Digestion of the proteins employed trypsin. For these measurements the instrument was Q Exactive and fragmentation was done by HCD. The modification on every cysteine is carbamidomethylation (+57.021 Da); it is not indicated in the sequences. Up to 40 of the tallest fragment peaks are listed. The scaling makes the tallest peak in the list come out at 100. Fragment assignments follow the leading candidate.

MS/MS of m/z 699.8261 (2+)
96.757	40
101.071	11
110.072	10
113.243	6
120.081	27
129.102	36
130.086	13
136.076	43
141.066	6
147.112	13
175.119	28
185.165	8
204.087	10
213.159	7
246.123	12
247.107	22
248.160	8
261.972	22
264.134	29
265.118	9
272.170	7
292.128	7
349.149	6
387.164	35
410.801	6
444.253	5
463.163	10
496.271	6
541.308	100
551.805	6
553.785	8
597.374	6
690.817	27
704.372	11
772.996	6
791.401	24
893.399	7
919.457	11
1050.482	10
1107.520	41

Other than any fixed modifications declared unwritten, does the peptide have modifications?
No.

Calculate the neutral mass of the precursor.
Take the m/z, subtract 1.00728, multiply what remains by 2, and you get 1397.638 Da.

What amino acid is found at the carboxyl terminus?
Arginine (R)

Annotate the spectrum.
175.119 (y1) | 444.253 (y4) | 541.308 (y5) | 704.372 (y6) | 791.401 (y7) | 919.457 (y8) | 1107.520 (y10) | 292.128 (b2) | 349.149 (b3) | 463.163 (b4-NH3) | 101.071 (a1) | 264.134 (a2) | 690.817 (precursor-H2O++) | 136.076 (imm. Y)

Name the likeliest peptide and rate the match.
QYGMQSYPPTAR
Match confidence: very strong

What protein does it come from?
K Homology domain-containing protein (TRIADDRAFT_28388, B3S381, Trichoplax adhaerens), residues 252 to 263.

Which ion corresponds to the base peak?
You are looking at y5 at m/z 541.308, which corresponds to the last 5 residues (PPTAR), charge 1+.